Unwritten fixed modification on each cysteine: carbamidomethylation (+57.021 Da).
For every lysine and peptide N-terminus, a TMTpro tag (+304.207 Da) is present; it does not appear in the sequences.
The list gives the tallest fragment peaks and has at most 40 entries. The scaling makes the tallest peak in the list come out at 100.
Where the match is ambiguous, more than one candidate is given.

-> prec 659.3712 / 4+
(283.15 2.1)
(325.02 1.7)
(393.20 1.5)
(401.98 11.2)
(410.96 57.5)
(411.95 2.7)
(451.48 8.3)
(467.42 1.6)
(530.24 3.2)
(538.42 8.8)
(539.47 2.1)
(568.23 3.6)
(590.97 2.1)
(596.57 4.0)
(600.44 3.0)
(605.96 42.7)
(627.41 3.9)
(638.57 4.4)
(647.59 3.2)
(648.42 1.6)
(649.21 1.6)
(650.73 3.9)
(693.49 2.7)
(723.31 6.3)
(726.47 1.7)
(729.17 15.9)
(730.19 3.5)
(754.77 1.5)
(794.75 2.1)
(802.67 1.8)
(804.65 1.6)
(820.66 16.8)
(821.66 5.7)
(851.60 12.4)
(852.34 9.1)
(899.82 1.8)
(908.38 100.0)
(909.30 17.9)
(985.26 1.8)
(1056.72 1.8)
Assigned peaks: y1 +K at 451.48, y2 +S at 538.42, y5 +PGQ at 820.66, y5^2+ at 410.96, b8^2+ at 794.75, b9^2+ +N at 851.60, b10^2+ +I at 908.38, y5-18^2+ at 401.98, y2 13C at 539.47, y5 13C at 821.66
Peptide call: KQAEETYENIPGQSK, near certain, 99%
PTMs: only the fixed ones | Elemental formula: C97[13C]21H191N23[15N]6O37 | Calculated monoisotopic mass: 2633.4482 Da | Explained intensity: 59% | Species: Homo sapiens | Residues whose order the peaks leave open: K1-E8, P11-Q13

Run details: Species of origin: Homo sapiens. Sample details: strain: Ramos; material: cells. Enzymatic digestion was performed using trypsin. Acquired with CID fragmentation. The fragment scans are low resolution (about ±0.5 m/z).